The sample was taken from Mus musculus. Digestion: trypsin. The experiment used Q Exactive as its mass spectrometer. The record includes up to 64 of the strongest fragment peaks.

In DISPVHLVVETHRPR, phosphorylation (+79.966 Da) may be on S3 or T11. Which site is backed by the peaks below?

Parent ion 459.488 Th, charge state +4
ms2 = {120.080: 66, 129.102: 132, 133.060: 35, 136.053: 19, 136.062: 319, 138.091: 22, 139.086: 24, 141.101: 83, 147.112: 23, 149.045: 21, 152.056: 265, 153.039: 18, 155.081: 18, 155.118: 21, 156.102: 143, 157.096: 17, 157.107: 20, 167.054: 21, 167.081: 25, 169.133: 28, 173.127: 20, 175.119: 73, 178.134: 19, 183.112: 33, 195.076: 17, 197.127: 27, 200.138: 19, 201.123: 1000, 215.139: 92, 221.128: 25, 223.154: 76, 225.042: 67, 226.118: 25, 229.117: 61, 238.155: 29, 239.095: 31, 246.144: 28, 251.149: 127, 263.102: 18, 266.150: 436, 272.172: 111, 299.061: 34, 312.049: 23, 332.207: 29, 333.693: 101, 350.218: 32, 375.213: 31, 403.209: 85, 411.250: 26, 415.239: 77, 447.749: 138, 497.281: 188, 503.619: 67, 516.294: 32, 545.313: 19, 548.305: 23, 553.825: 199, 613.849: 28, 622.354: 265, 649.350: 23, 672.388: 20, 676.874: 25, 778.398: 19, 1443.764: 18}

On the basis of y8 2+ at 497.281, y9 2+ at 553.825 and y10 2+ at 622.354, the site that fits is S3, not T11. Position of the modification: S3. Written out: DIS[Phospho]PVHLVVETHRPR.

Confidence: 0.99
Interpreted peaks: 175.119 -> y1, 272.172 -> y2, 333.693 -> y5 2+, 447.749 -> y7 2+, 497.281 -> y8 2+, 553.825 -> y9 2+, 622.354 -> y10 2+, 415.239 -> y10 3+, 229.117 -> b2, 157.107 -> y1-H2O, 411.250 -> y3-NH3, 548.305 -> y4-NH3, 649.350 -> y5-NH3, 778.398 -> y6-NH3, 545.313 -> y9-NH3 2+, 201.123 -> a2, 169.133 -> internal PV-CO, 197.127 -> internal PV, 223.154 -> internal HL-CO, 251.149 -> internal HL, 350.218 -> internal VHL